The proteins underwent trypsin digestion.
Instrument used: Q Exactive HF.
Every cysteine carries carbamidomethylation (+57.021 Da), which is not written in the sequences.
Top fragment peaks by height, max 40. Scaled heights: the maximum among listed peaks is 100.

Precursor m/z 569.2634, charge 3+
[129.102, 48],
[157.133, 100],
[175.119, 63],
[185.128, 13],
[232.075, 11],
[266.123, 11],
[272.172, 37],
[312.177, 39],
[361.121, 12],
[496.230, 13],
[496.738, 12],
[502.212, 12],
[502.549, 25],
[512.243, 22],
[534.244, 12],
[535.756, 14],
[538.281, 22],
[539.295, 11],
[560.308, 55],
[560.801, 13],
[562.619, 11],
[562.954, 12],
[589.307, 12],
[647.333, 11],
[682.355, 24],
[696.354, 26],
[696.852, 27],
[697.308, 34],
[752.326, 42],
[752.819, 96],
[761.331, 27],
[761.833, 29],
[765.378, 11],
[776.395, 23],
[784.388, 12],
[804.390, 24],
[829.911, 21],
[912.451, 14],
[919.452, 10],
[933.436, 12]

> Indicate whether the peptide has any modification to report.
No modification to report.

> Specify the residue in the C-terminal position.
Residue: arginine (R).

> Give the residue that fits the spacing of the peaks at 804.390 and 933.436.
That is a gap of 129.046, so it matches glutamate (E) (residue mass 129.043).

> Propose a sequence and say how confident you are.
AIQCYHESQGNKDR (prob. 99%)

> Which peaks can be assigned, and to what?
157.133 (a2+); 175.119 (y1+); 185.128 (b2+); 535.756 (y9++); 589.307 (y5+); 697.308 (y11++); 752.326 (y12-H2O++); 752.819 (y12-NH3++); 761.331 (y12++); 761.833 (y12++ isotope); 804.390 (y7+); 933.436 (y8+)